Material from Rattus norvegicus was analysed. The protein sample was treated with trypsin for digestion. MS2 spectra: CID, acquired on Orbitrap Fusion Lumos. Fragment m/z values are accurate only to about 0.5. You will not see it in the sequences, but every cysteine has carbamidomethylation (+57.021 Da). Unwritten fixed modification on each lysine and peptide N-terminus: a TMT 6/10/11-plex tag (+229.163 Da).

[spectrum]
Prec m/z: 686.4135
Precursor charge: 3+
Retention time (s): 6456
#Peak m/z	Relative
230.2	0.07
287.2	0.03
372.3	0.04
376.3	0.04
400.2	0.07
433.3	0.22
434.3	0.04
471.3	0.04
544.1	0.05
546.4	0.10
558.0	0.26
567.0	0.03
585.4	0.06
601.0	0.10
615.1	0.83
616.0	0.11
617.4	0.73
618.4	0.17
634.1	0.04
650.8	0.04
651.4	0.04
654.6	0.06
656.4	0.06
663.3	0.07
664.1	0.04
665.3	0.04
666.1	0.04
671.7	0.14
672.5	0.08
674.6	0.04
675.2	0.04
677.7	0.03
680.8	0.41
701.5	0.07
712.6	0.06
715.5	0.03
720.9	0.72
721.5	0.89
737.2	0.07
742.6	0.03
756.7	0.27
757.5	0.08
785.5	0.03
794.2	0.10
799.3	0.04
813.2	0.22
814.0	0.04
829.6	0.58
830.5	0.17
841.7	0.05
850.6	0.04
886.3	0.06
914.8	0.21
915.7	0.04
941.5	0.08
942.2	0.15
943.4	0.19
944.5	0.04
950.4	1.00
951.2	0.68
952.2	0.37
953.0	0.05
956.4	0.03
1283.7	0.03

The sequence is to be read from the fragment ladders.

The precursor, m/z 686.4135 with charge state 3+, has neutral mass 2056.219 Da.

y-ion ladder, read starting at the C-terminus, from H2O plus a proton (19.018):
y1 376.3: +357.3 = K(+229.16)
y2 433.3: +57.0 = G
y3 546.4: +113.1 = L/I
y4 617.4: +71.0 = A
y? 943.4: +326.0 = maybe Y + Y
How far from the last y ion to MH+? 1113.8 = residues not identified by this step

b fragments, read from the N-terminus, starting with one proton (1.007):
b1 287.2: +286.2 = G with the terminal +229.16
b2 400.2: +113.0 = L/I
b3 471.3: +71.1 = A
b4 585.4: +114.1 = N
b5 656.4: +71.0 = A

Across the two ladders, b 656.4 to the complement of y 943.4: 458.4 = a gap, perhaps K(+229.16) + T

Result: GLANA[458.4][326.0]ALGK, incomplete where a mass is shown. Read L as L or I.

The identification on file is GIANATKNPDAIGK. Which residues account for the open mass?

- TK(tmt): calculated 458.306, observed 458.4
- NPD: calculated 326.123, observed 326.0
The peptide's calculated mass is 2056.225 Da.

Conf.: 99%
Assignments: 615.1: b8++, 617.4: y4, 720.9: b10++, 829.6: y6 or y12++, 756.7: b11++, 558.0: b7++, 813.2: b12++, 433.3: y2, 943.4: y7, 618.4: y4 M+1, 794.2: y11++, 546.4: y3, 737.2: y10++, 701.5: y9++, 400.2: b2, 663.3: b9++, 585.4: b4, 886.3: y13++, 656.4: b5, 841.7: b13++, 944.5: y7 M+1, 471.3: b3, 376.3: y1, 650.8: y8++, 372.3: a2, 434.3: y2 M+1, 287.2: b1, 1283.7: y8-NH3, 715.5: y5-NH3